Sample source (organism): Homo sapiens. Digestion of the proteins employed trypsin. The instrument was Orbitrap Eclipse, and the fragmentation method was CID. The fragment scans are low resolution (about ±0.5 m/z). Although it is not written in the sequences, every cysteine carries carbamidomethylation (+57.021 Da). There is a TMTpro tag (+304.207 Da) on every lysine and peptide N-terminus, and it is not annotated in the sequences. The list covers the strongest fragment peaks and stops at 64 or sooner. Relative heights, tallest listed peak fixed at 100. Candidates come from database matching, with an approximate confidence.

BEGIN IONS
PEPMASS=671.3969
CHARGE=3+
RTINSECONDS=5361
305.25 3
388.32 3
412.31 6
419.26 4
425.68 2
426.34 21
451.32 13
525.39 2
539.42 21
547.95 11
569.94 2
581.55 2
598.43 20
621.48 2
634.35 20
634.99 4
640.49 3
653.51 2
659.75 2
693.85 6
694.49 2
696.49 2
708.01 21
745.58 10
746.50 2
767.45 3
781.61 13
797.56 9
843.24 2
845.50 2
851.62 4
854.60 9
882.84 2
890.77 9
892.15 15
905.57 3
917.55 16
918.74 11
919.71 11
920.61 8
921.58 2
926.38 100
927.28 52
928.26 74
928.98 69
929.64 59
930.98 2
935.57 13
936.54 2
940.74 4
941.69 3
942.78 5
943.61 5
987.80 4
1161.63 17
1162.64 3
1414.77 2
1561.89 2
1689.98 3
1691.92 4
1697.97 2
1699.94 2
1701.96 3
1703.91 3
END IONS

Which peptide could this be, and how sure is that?
1. NKPEW[+3.9949]FFK 90%

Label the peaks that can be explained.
{"419.26": "b1", "426.34": "b2^2", "451.32": "y1", "539.42": "b4^2", "598.43": "y2", "634.35": "b5^2", "708.01": "b6^2", "745.58": "y3", "746.50": "y3 iso1", "781.61": "b7^2", "797.56": "y7^2", "851.62": "b2", "935.57": "y4", "936.54": "y4 iso1", "1161.63": "y6", "1162.64": "y6 iso1", "1414.77": "b6", "1561.89": "b7"}